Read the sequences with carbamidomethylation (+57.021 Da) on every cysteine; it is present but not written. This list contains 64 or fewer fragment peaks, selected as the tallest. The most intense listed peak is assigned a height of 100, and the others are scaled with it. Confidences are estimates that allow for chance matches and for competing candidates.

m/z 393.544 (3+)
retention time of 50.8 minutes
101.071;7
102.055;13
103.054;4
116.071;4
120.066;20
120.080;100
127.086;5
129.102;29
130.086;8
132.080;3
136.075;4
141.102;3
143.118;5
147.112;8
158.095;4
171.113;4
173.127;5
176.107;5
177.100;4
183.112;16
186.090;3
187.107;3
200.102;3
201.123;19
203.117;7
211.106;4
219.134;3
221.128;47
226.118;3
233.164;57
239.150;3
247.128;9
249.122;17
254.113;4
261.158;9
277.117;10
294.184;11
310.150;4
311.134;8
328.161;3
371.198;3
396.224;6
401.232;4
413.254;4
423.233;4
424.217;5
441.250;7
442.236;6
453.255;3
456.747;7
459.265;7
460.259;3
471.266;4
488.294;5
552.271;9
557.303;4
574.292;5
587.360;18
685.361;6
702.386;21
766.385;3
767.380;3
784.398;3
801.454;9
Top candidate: TFEVDVRANK
ID confidence: very strong
Mods: none
Elemental formula: C51H83N15O17
Calculated mass: 1177.6091 Da
Matched intensity: 52%
Backbone bonds with an ion: 7 of 9
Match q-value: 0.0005
Order taken from the database: T1-F2, A8-N9
Annotation: y1+ at 147.112, y4+ at 488.294, y5+ at 587.360, y5++ at 294.184, y6+ at 702.386, y7+ at 801.454, y7++ at 401.232, b2+ at 249.122, b7++ at 424.217, y1-H2O+ at 129.102, y1-NH3+ at 130.086, y4-NH3+ at 471.266, y6-NH3+ at 685.361, y8-H2O++ at 456.747, a2+ at 221.128, int. FE at 277.117, int. DVRA at 442.236, imm E at 102.055, imm F at 120.080

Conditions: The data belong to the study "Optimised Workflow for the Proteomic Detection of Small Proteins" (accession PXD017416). Species of origin: Bacillus subtilis subsp. subtilis str. 168. Recorded for this sample: strain: 168 trp+; material: cells (intracellular proteins); extract: Lys-C digest; method: Q Exactive, HCD. Precursor fragmentation: HCD.